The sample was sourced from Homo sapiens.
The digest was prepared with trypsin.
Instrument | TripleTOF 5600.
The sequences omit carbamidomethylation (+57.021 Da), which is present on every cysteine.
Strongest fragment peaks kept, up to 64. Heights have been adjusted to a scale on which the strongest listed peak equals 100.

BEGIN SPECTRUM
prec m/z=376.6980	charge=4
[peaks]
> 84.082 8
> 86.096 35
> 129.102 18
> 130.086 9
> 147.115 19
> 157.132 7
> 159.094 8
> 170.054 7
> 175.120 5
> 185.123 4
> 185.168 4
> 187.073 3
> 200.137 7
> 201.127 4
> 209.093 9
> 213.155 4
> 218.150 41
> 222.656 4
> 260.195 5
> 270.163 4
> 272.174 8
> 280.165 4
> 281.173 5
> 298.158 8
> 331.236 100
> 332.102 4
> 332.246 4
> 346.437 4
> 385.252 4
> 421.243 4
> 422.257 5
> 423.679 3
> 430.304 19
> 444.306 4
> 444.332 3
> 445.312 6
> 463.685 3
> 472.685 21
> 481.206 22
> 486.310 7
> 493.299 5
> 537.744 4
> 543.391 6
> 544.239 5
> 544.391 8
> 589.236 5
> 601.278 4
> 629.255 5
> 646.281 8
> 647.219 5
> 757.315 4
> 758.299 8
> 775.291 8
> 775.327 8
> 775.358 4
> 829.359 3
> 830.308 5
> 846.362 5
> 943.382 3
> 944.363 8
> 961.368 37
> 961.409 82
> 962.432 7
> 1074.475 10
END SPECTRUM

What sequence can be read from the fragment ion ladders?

Neutral precursor mass: 1502.763 Da, from m/z 376.6980 at charge 4+.

Series: y; read from: C-terminus; start: water plus a proton (19.018):
y1 147.115: +128.097 = K
y2 218.150: +71.035 = A
y3 331.236: +113.086 = L/I
y4 430.304: +99.068 = V
y5 543.391: +113.087 = L/I
Taking the last y ion from MH+ leaves 960.38 = an open gap

Reading the b ions from the N-terminus, with a proton (1.007) as the start:
b? 646.281: +645.274 = an open gap
b? 775.327: +129.046 = E
b? 846.362: +71.035 = A
b? 1074.475: +228.113 = a gap that may be D + L/I, or E + V, or M + P (this step gives no order)

Between the cleavages of b 846.362 and y 543.391, by the precursor mass: 115.02 = D

Putting the steps together: {645.274}EADLVLAK. This is not a full sequence. I and L are not distinguished.

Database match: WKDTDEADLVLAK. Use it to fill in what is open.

WKDTD weighs 645.276, for the gap of 645.274.
Calculated mass 1502.762 Da; observed 1502.763 Da.

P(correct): 0.99
Annotation: 147.115 -> y1+, 218.150 -> y2+, 331.236 -> y3+, 430.304 -> y4+, 543.391 -> y5+, 646.281 -> b5+, 775.327 -> b6+, 846.362 -> b7+, 423.679 -> b7++, 481.206 -> b8++, 1074.475 -> b9+, 537.744 -> b9++, 129.102 -> y1-H2O+, 130.086 -> y1-NH3+, 201.127 -> y2-NH3+, 421.243 -> y8-NH3++, 298.158 -> b2-NH3+, 629.255 -> b5-NH3+, 757.315 -> b6-H2O+, 758.299 -> b6-NH3+, 943.382 -> b8-H2O+, 944.363 -> b8-NH3+, 472.685 -> b8-NH3++, 187.073 -> int(AD), 84.082 -> Imm-K-NH3, 86.096 -> Imm-L/I, 159.094 -> Imm-W